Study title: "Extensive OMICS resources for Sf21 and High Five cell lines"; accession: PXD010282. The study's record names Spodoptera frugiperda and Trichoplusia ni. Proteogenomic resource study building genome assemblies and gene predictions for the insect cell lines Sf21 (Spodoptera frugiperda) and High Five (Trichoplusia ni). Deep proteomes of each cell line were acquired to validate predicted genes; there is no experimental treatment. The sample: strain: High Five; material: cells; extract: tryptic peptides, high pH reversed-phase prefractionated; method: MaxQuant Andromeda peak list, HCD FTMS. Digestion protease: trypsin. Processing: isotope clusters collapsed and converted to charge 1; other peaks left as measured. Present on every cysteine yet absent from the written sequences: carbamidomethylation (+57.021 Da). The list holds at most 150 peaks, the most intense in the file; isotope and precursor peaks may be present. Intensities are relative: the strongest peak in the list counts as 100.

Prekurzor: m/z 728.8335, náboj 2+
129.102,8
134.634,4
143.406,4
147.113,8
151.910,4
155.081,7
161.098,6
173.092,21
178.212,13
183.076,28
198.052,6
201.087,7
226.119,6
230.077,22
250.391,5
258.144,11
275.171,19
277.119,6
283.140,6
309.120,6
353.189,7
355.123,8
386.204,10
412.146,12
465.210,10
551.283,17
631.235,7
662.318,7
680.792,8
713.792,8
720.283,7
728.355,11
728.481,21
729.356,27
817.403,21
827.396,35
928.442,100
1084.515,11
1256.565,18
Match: EAGDGVTFEFEQK, probability 99%
Elemental formula: C64H93N15O24 | Precursor error: +0.5 ppm | Bond coverage: 7 of 12 | Order not fixed by the main ion series: E1-A2, G3-D4, G5-V6, F8-E9, F10-E11
Peak assignments: y_1-H2O+ 129.102, y_1+ 147.113, a_2+ 173.092, b_2-H2O+ 183.076, b_2+ 201.087, int. GDG 230.077, y_2-NH3+ 258.144, y_2+ 275.171, int. FE 277.119, b_4-H2O+ 355.123, y_3-H2O+ 386.204, b_5-H2O+ 412.146, y_4+ 551.283, y_5-H2O+ 662.318, y_6+ 827.396, y_7+ 928.442, y_9+ 1084.515, y_11+ 1256.565